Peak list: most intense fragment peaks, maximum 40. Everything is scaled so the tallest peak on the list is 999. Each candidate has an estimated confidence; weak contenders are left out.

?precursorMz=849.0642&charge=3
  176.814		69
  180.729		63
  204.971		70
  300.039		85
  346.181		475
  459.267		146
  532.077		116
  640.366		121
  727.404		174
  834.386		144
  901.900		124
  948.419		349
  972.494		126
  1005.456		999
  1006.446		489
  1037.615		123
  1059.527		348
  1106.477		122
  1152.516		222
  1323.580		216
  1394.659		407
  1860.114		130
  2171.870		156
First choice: (ac)-SLRLQSSSASYGGGFGGGSC(cam)QLGGGR
Reliability: 0.90
Elemental formula: C104H165N35O38S
Intensity explained: 63%
Taxon: Homo sapiens
Neutral mass: 2544.171 Da
Stretches of unproven order: S1-Q5, S7-A9, S19-Q21, G23-R26
Identified fragments:
| m/z | ion |
|---|---|
| 1005.456 | y11 |
| 346.181 | y4 |
| 948.419 | y10 |
| 1059.527 | b10 |
| 1152.516 | y12 |
| 1323.580 | y15 |
| 727.404 | b6 |
| 459.267 | y5 |
| 834.386 | y8 |
| 972.494 | b9 |
| 640.366 | b5 |

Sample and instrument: The material is from Homo sapiens. Sample details: material: urine; method: MStern blot, Q Exactive, 75 min gradient, DDA. Proteolytic enzyme: trypsin. Precursor fragmentation: HCD.